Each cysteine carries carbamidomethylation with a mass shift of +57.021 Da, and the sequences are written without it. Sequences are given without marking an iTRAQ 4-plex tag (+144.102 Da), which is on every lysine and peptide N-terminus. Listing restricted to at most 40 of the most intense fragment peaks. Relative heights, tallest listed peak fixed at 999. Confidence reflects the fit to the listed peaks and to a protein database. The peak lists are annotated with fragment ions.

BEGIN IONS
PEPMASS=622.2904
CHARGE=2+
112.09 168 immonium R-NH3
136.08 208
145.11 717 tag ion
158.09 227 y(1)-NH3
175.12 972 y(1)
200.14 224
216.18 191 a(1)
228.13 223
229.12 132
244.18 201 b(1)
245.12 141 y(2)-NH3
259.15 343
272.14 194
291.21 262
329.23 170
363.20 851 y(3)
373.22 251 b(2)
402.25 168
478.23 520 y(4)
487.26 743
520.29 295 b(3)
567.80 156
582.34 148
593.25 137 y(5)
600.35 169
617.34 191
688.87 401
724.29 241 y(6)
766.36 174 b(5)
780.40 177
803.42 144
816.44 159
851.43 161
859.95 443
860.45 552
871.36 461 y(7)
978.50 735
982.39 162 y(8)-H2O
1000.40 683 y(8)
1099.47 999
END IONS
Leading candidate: VEFMDDTSR
Match confidence: high
Modified residues: only the fixed ones
Monoisotopic mass: 1242.5672 Da
Bonds covered: 7 of 8
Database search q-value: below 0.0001
Organism: Mus musculus
Measured neutral mass: 1242.566 Da

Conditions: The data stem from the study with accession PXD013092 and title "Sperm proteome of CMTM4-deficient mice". The sample analysed here came from Mus musculus. Experimental condition: material: sperm; itraq mix: Cmtm4 knockout and wild type. Peptides were generated by digestion with trypsin. The instrument was Q Exactive.